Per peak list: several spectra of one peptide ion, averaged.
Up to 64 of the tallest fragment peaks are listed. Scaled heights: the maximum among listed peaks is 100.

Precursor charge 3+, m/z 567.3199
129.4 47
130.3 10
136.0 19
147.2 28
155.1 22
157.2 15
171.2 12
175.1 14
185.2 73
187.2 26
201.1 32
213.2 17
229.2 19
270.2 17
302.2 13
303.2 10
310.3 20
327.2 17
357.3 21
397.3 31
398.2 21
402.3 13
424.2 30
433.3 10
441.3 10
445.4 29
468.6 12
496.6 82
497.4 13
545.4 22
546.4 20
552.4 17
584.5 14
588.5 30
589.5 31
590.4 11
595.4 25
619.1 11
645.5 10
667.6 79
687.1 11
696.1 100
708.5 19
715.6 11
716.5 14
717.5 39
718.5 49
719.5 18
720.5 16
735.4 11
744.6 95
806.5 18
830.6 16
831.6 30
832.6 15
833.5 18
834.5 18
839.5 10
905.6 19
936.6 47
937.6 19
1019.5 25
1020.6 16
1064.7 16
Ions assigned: 136.0 [immonium Y], 147.2 [y1], 185.2 [a2], 213.2 [b2], 310.3 [y2 or b3], 397.3 [y3], 496.6 [y14^3 or b10^2], 595.4 [y5], 619.1 [y11^2], 667.6 [y12^2], 687.1 [b14-18^2 or y13-18^2], 696.1 [y13^2 or b14^2], 708.5 [y6], 744.6 [y14^2], 839.5 [y7], 936.6 [y8], 937.6 [y8 isotope], 1064.7 [y9]
Assignment: VIPGPGDKPMIVVSYK
Confidence in the match: secure
Formula: C79H130N18O21S | Matched intensity: 44% | Cleavages seen: 10 of 15

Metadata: The biological source of the sample is Zea mays. MS/MS fragmentation: HCD. MS2 resolution: low (0.5 m/z tolerance).